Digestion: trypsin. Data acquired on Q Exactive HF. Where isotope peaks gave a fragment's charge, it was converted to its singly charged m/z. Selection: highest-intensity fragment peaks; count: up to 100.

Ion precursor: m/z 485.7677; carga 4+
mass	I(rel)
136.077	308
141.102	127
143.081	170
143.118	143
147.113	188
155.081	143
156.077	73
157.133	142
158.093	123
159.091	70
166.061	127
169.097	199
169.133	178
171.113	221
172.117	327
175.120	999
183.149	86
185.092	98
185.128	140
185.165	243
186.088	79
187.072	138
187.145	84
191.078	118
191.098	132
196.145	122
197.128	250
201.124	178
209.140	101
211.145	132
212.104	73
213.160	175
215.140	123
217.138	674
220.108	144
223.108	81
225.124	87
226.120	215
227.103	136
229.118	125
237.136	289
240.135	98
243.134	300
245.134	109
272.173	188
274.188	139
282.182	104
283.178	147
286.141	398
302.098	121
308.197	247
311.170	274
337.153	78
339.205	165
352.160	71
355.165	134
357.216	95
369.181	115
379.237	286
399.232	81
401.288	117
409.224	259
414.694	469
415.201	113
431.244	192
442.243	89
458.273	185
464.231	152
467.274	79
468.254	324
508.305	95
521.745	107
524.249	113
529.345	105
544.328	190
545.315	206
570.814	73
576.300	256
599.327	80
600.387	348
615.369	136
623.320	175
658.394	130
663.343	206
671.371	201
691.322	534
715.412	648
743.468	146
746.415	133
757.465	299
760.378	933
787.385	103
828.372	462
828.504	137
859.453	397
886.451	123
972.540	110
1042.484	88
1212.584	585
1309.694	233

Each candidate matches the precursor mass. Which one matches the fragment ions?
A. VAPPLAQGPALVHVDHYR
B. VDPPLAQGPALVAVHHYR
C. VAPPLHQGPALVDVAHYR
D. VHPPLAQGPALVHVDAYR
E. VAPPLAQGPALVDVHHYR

The answer is D, VHPPLAQGPALVHVDAYR. The number of matched b and y ions is 2 for A, 1 for B, 9 for C, 14 for D and 2 for E.

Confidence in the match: 99%
Interpreted peaks: immonium Y 136.077; y1-NH3 158.093; y1 175.120; a2 209.140; int GPA 226.120; b2 237.136; int PLA 282.182; int VDA 286.141; int PPL 308.197; int GPAL 339.205; int PPLA 379.237; y3 409.224; b4 431.244; y4 524.249; b5 544.328; y10^2 570.814; y11^2 599.327; b6 615.369; y5 623.320; y12^2 663.343; y14-H2O^2 746.415; y6 760.378; y7 859.453; y8 972.540